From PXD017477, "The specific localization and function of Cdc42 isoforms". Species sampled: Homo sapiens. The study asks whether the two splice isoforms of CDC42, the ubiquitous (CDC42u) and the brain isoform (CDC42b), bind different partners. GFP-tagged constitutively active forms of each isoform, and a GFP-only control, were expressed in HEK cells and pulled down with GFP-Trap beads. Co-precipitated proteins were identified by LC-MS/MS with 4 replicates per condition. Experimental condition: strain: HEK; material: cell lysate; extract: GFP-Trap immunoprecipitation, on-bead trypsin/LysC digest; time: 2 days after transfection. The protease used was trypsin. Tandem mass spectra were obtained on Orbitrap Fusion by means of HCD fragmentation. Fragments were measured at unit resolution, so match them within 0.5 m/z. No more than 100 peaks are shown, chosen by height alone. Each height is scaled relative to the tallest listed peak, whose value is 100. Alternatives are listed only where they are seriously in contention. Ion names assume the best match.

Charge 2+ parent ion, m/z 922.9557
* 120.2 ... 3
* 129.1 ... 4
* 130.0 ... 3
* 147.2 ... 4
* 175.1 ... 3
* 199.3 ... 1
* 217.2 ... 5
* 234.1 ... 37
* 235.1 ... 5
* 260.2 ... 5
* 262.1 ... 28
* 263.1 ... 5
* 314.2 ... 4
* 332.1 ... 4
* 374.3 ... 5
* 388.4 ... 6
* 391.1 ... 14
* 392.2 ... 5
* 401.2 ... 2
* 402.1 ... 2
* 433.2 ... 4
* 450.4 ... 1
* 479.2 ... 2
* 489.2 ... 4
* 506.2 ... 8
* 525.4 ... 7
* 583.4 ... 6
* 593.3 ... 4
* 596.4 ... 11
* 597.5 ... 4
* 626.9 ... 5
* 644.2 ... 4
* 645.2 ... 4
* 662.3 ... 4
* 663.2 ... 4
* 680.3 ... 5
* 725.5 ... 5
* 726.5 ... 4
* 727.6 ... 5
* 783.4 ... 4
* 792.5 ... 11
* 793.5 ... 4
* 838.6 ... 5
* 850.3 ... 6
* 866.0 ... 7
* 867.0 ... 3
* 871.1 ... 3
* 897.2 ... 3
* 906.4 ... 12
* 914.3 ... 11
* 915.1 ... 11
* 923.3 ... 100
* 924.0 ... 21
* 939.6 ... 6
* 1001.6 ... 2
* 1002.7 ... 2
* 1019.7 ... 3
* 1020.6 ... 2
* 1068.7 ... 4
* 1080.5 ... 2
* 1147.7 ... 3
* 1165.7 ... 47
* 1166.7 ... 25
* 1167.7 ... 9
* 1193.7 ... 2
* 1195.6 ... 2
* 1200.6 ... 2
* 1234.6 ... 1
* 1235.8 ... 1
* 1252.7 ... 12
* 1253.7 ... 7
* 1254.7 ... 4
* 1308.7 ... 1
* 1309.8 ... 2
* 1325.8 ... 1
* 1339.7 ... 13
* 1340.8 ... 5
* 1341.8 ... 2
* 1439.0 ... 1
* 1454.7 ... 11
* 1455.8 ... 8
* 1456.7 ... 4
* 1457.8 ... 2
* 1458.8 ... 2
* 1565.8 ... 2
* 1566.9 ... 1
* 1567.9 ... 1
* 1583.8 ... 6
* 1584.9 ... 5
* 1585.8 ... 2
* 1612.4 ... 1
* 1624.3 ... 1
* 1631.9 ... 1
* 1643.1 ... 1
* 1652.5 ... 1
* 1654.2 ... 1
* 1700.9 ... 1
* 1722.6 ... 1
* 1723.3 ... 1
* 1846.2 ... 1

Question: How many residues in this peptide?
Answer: It has 16 residues.

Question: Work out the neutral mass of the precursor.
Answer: 1843.897 Da, from (m/z − 1.00728) × 2.

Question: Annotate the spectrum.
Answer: y1 = 147.2, y2 = 260.2, y3 = 388.4, y4 = 525.4, y5 = 596.4, y6 = 725.5, y7 = 838.6, y8 = 939.6, y9 = 1068.7, y10 = 1165.7, y10++ = 583.4, y11 = 1252.7, y11++ = 626.9, y12 = 1339.7, y13 = 1454.7, y14 = 1583.8, y14++ = 792.5, y15++ = 866.0, b2 = 262.1, b3 = 391.1, b4 = 506.2, b5 = 593.3, b6 = 680.3, b8 = 906.4, y1-H2O = 129.1, y10-H2O = 1147.7, y11-H2O = 1234.6, y14-H2O = 1565.8, y14-H2O++ = 783.4, b3-NH3 = 374.3, b4-NH3 = 489.2, b6-H2O = 662.3, a2 = 234.1, precursor-H2O++ = 914.3, Imm-F = 120.2, y5 iso1 = 597.5, y10 iso1 = 1166.7, y11 iso1 = 1253.7, y12 iso1 = 1340.8, y13 iso1 = 1455.8, y14-H2O iso1 = 1566.9, y14 iso1 = 1584.9

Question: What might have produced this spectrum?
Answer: NFEDSSPETLEAHKIK
Assignment confidence: high
Alternative assignments: none close